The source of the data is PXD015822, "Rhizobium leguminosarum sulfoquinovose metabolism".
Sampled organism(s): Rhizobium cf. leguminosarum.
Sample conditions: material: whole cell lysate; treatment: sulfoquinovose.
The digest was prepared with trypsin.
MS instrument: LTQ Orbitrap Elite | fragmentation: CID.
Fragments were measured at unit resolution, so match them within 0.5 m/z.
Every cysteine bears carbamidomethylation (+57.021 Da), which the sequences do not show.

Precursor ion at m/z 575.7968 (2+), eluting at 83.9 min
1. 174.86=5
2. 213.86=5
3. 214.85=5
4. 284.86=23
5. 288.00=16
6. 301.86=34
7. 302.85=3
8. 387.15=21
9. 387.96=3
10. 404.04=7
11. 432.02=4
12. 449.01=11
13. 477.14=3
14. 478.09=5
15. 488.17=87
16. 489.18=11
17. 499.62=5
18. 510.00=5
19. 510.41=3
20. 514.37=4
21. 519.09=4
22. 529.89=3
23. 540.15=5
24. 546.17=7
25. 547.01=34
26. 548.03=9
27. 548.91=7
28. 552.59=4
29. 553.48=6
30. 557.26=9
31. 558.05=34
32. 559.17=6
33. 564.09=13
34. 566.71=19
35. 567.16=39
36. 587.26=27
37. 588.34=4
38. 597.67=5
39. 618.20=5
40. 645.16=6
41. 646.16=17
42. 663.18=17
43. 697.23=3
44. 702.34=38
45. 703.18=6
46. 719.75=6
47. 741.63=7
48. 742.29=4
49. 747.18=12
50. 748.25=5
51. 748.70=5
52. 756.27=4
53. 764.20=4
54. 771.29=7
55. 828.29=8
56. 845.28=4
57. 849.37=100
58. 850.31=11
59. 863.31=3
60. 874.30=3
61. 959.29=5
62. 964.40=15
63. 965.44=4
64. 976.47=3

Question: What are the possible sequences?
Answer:
1. WDFDVTVIR	confident, 99%

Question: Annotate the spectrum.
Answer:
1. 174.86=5 [y1+]
2. 213.86=5 [none]
3. 214.85=5 [none]
4. 284.86=23 [none]
5. 288.00=16 [y2+]
6. 301.86=34 [b2+]
7. 302.85=3 [none]
8. 387.15=21 [y3+]
9. 387.96=3 [y3+ 13C]
10. 404.04=7 [none]
11. 432.02=4 [none]
12. 449.01=11 [b3+]
13. 477.14=3 [none]
14. 478.09=5 [none]
15. 488.17=87 [y4+]
16. 489.18=11 [y4+ 13C]
17. 499.62=5 [none]
18. 510.00=5 [none]
19. 510.41=3 [none]
20. 514.37=4 [none]
21. 519.09=4 [none]
22. 529.89=3 [none]
23. 540.15=5 [none]
24. 546.17=7 [b4-H2O+]
25. 547.01=34 [none]
26. 548.03=9 [none]
27. 548.91=7 [none]
28. 552.59=4 [none]
29. 553.48=6 [none]
30. 557.26=9 [none]
31. 558.05=34 [none]
32. 559.17=6 [none]
33. 564.09=13 [b4+]
34. 566.71=19 [none]
35. 567.16=39 [precursor-H2O++]
36. 587.26=27 [y5+]
37. 588.34=4 [y5+ 13C]
38. 597.67=5 [none]
39. 618.20=5 [none]
40. 645.16=6 [b5-H2O+]
41. 646.16=17 [b5-NH3+]
42. 663.18=17 [b5+]
43. 697.23=3 [none]
44. 702.34=38 [y6+]
45. 703.18=6 [y6+ 13C]
46. 719.75=6 [none]
47. 741.63=7 [none]
48. 742.29=4 [none]
49. 747.18=12 [b6-NH3+]
50. 748.25=5 [b6-NH3+ 13C]
51. 748.70=5 [none]
52. 756.27=4 [none]
53. 764.20=4 [b6+]
54. 771.29=7 [none]
55. 828.29=8 [none]
56. 845.28=4 [b7-H2O+]
57. 849.37=100 [y7+]
58. 850.31=11 [y7+ 13C]
59. 863.31=3 [b7+]
60. 874.30=3 [none]
61. 959.29=5 [none]
62. 964.40=15 [y8+]
63. 965.44=4 [y8+ 13C]
64. 976.47=3 [b8+]

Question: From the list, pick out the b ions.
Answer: b2, b3, b4, b5, b6, b7 and b8.